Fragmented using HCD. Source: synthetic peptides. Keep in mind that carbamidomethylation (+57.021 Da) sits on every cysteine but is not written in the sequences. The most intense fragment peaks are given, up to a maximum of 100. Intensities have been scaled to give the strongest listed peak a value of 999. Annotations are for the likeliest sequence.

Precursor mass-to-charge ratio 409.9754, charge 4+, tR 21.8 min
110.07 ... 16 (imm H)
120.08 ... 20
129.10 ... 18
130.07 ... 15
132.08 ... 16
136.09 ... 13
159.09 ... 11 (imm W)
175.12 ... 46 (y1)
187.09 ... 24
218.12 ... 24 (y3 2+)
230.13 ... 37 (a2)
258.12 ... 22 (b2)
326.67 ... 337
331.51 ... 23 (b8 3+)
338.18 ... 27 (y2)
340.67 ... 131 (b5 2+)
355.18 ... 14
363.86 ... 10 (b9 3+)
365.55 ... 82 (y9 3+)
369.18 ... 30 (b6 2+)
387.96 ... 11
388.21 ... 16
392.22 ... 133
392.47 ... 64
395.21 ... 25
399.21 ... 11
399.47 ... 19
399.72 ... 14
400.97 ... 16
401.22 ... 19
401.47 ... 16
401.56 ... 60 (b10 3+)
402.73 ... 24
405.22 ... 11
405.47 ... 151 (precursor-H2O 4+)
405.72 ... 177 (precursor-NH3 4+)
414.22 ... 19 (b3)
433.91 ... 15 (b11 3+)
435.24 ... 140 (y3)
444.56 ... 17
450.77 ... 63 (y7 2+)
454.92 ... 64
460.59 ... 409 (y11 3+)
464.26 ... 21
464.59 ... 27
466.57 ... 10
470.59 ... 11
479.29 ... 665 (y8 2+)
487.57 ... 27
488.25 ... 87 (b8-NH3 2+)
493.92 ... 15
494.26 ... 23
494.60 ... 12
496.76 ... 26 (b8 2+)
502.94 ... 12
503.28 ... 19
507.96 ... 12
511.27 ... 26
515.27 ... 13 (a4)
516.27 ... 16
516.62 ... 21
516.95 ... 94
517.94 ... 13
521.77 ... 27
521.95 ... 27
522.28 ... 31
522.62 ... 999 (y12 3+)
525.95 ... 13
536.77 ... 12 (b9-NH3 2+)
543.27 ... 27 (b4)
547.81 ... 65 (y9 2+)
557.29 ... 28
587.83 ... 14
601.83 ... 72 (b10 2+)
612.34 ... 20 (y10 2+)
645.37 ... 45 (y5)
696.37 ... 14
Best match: AWREHGVRPLPYR
Match probability: 99%
Calculated monoisotopic mass: 1635.8746 Da
Measured neutral mass: 1635.872 Da
Stretches of unproven order: V7-R8